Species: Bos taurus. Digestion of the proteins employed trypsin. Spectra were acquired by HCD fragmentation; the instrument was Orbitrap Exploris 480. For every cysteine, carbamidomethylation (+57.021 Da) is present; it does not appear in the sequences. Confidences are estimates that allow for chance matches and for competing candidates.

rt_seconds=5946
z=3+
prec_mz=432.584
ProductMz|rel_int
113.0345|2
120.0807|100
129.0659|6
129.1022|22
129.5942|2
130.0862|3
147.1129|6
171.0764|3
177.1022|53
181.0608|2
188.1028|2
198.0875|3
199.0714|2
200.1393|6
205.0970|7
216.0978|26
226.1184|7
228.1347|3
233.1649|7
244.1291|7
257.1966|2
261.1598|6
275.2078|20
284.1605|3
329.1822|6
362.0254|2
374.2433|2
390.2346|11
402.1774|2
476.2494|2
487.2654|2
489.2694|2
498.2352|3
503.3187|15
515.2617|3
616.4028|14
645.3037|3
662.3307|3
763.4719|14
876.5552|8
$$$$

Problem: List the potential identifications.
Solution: GFTNLFILDKK
How sure: 99%

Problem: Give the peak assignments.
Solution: immonium F = 120.08 | y1-H2O = 129.10 | y2-NH3^2 = 129.59 | y1-NH3 = 130.09 | y1 = 147.11 | a2 = 177.10 | internal TN-CO = 188.10 | internal TN-H2O = 198.09 | internal NL-CO = 200.14 | b2 = 205.10 | internal TN = 216.10 | internal NL = 228.13 | internal LF-CO = 233.16 | internal DK = 244.13 | y2-H2O = 257.20 | internal LF = 261.16 | y2 = 275.21 | internal TNL = 329.18 | internal LFI = 374.24 | y3 = 390.23 | b4-H2O = 402.18 | internal FTNL = 476.25 | internal FILD = 489.27 | y4 = 503.32 | b5-H2O = 515.26 | y5 = 616.40 | b6-H2O = 662.33 | y6 = 763.47 | y7 = 876.56

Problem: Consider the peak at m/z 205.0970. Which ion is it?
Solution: m/z 205.0970, ion b2, the first 2 residues (GF), charge 1+.

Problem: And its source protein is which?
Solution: Cyclic nucleotide-gated channel beta-1 (CNGB1, Q28181), residues 1164 to 1174; it is shared, with other genes numbering 1.